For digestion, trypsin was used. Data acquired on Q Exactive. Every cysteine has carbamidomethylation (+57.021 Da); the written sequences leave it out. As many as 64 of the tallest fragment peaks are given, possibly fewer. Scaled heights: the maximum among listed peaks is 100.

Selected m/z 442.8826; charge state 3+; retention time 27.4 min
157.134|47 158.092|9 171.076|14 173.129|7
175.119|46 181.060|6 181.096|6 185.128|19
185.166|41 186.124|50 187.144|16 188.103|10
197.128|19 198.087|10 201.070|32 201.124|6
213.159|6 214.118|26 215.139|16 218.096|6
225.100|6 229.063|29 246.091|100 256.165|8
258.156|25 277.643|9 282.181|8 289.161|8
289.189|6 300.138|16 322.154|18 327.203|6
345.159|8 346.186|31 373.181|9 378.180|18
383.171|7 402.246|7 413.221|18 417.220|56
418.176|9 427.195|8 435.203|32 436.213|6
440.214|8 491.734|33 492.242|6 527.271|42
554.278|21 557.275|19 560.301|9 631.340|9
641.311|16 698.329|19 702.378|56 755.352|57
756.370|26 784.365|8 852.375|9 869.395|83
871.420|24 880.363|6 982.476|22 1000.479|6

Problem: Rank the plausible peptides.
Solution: MNVINGGSHAGNR, probability 99%

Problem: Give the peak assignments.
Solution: y1 = 175.119 | y2 = 289.161 | y3 = 346.186 | y4 = 417.220 | y5 = 554.278 | y5(2+) = 277.643 | y6 = 641.311 | y7 = 698.329 | y8 = 755.352 | y8(2+) = 378.180 | y9 = 869.395 | y9(2+) = 435.203 | y10 = 982.476 | b2 = 246.091 | b3 = 345.159 | y1-NH3 = 158.092 | y9-NH3 = 852.375 | b2-NH3 = 229.063 | a2 = 218.096 | internal VI-CO = 185.166 | internal NV-CO = 186.124 | internal VI = 213.159 | internal NV = 214.118 | internal SH = 225.100 | internal NVI = 327.203

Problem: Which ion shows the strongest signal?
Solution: What appears at m/z 246.091 is b2, namely the first 2 residues (MN), charge 1+.

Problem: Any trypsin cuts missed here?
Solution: It has none.